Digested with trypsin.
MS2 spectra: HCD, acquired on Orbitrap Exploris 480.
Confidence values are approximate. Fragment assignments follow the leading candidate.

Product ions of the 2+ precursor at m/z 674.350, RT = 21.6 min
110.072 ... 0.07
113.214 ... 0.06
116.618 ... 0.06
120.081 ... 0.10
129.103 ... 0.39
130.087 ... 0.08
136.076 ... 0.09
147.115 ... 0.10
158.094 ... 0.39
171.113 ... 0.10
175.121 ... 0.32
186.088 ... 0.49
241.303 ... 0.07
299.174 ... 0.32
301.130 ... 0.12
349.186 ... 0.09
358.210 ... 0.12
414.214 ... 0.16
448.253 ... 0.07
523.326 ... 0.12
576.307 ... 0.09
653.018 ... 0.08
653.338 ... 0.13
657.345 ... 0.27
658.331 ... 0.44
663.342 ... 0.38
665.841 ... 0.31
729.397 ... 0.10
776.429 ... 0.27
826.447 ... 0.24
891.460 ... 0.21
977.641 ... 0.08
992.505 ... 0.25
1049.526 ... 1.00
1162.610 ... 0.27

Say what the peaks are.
{"158.094": "a(2)", "171.113": "int(LG)", "175.121": "y(1)", "186.088": "b(2)", "299.174": "b(3)", "349.186": "y(3)", "448.253": "y(4)", "576.307": "y(5)", "663.342": "y(6)", "665.841": "p-NH3++", "776.429": "y(7)", "891.460": "y(8)", "992.505": "y(9)", "1049.526": "y(10)", "1162.610": "y(11)"}

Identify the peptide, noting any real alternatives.
NALGTDLSQVSSR (99%)

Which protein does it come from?
Mechanosensitive ion channel protein (C3Y92_12875, A0A4P6HLP7, Solidesulfovibrio carbinolicus), residues 71 to 83.